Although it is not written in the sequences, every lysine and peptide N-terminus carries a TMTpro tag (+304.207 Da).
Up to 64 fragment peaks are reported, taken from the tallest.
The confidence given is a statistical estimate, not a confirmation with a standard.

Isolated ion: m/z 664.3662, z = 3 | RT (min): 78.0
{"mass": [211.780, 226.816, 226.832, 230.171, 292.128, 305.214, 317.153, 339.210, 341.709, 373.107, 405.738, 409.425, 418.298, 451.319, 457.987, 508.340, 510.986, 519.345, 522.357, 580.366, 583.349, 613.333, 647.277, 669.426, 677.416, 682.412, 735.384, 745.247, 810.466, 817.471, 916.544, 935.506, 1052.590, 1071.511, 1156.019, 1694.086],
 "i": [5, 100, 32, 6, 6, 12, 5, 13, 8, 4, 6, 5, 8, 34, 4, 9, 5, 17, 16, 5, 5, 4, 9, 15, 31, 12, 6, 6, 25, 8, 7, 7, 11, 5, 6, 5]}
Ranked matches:
1. TIYQIEMMPEK (confidence 99%)
Formula: C77[13C]14H149N15[15N]4O25S2; Calculated mass: 1990.0765 Da; Share of listed intensity explained: 34%; Bond coverage: 7 of 10; Precursor neutral mass: 1990.077 Da; Order not fixed by the main ion series: T1-I2, I5-E6
Ions assigned: 451.319: y1 | 580.366: y2 | 677.416: y3 | 339.210: y3^2 | 519.345: b2 | 682.412: b3 | 810.466: b4 | 1052.590: b6 | 305.214: whole tag

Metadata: Proteins were proteolysed with trypsin. Acquired on Orbitrap Fusion Lumos.